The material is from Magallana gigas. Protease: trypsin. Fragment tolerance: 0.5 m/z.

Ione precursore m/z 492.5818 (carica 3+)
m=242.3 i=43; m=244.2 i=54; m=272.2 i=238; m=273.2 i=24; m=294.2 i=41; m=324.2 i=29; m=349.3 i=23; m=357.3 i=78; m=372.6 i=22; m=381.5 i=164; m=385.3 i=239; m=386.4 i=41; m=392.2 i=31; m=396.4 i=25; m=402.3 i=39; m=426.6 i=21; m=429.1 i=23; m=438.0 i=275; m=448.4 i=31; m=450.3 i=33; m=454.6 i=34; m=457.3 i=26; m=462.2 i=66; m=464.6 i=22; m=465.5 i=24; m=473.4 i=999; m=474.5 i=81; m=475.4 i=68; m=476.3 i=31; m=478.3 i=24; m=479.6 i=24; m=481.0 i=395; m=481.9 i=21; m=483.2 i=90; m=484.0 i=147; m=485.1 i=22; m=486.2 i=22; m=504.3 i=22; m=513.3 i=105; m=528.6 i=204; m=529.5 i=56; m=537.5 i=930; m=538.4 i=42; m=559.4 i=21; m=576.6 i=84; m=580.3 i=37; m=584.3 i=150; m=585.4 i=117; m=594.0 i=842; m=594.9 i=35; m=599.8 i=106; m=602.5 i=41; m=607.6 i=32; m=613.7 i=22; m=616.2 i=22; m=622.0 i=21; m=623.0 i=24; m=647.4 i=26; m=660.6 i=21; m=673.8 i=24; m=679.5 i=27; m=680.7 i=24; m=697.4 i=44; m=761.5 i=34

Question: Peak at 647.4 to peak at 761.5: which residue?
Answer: Observed difference: 114.1. Matching residue: asparagine (N). Residue mass: 114.0.

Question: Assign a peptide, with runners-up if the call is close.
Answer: EC[Carbamidomethyl]LQALNYLHSK
Match probability: 0.99

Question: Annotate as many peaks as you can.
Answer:
272.2,b2-H2O
381.5,y6^2
385.3,b3-H2O
386.4,b3-H2O iso1
438.0,y7^2
473.4,y8^2
513.3,b4-H2O
537.5,y9^2
584.3,b5-H2O
594.0,y10^2
647.4,y5
761.5,y6

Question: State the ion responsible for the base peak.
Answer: At m/z 473.4 the ion is y8^2, which denotes the last 8 residues (ALNYLHSK), charge 2+.

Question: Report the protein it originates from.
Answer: non-specific serine/threonine protein kinase (A0A8W8LQI9), residues 383 to 394; it is shared, with other genes numbering 1.

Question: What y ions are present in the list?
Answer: y5, y6, y7, y8, y9 and y10.